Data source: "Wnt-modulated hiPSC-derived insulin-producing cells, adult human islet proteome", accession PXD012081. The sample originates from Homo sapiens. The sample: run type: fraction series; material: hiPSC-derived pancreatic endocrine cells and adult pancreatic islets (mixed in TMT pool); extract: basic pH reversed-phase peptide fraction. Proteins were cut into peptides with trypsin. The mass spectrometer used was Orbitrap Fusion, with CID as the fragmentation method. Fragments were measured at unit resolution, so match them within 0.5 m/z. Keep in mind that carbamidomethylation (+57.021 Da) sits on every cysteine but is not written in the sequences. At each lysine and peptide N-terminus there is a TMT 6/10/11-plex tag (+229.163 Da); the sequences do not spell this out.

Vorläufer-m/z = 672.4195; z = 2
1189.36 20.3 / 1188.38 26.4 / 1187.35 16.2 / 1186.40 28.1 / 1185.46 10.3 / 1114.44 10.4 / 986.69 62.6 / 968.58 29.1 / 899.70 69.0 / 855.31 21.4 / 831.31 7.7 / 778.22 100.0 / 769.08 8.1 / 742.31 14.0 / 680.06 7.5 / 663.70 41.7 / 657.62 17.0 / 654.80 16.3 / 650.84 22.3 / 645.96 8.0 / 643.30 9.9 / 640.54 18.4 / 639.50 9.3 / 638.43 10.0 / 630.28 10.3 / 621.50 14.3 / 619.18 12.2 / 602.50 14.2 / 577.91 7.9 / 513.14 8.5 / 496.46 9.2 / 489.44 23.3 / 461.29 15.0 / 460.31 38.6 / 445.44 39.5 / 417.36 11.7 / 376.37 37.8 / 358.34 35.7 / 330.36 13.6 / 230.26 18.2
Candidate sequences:
1) QSPEALLK (98%)
Monoisotopic mass: 1342.8226 Da; Explained intensity: 42%; Bonds covered: 5 of 7; Protein: Ras GTPase-activating-like protein IQGAP3 (IQGAP3, Q86VI3); Protein positions: 307-314; Species: Homo sapiens
Identified fragments: 376.37: y1, 489.44: y2, 602.50: y3, 899.70: y6, 986.69: y7, 358.34: b1, 445.44: b2, 968.58: b7, 330.36: a1, 417.36: a2, 663.70: prec-H2O^2